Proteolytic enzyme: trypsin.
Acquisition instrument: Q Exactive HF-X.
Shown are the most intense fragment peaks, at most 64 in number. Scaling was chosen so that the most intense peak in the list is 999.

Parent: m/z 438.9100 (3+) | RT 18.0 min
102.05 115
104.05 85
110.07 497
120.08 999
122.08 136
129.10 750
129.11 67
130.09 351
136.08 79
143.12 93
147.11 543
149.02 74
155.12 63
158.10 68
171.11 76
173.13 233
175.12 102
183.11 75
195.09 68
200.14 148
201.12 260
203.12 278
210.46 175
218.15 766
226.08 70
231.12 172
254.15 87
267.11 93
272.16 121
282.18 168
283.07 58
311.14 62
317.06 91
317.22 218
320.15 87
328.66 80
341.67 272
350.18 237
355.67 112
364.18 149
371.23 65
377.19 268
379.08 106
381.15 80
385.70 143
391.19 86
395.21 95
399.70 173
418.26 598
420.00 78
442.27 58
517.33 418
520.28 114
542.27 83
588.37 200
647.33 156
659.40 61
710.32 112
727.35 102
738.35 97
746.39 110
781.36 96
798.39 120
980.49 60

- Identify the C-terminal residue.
  It is lysine (K).

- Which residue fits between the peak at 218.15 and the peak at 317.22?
  Here the gap is 99.07, a match for valine (V) with its residue mass of 99.07.

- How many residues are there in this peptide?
  Residue count: 12.

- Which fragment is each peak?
  y1 +K at 147.11 | y2 +A at 218.15 | y3 +V at 317.22 | y4 +T at 418.26 | y5 +V at 517.33 | y6 +A at 588.37 | y7 +A at 659.40 | y10 2+ +HEN at 520.28 | b4 at 542.27 | b5 2+ +N at 328.66 | b6 +A at 727.35 | b6 2+ at 364.18 | b7 +A at 798.39 | b7 2+ at 399.70 | y1-H2O at 129.10 | y1-NH3 at 130.09 | y2-H2O at 200.14 | y2-NH3 at 201.12 | b3-H2O at 395.21 | b5-NH3 2+ at 320.15 | b6-NH3 at 710.32 | b6-NH3 2+ at 355.67 | b7-NH3 at 781.36 | b7-NH3 2+ at 391.19 | b9-H2O at 980.49 | internal AV-CO at 143.12 | internal AV at 171.11 | internal AVT-H2O at 254.15 | internal HE at 267.11 | internal AVT at 272.16 | internal AVTV at 371.23 | internal HEN at 381.15 | immonium E at 102.05 | immonium H at 110.07 | immonium F at 120.08

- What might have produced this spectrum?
  #1 FKHENAAVTVAK [99%]

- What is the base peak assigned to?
  The annotation at m/z 120.08 is immonium F, which stands for the immonium ion of phenylalanine.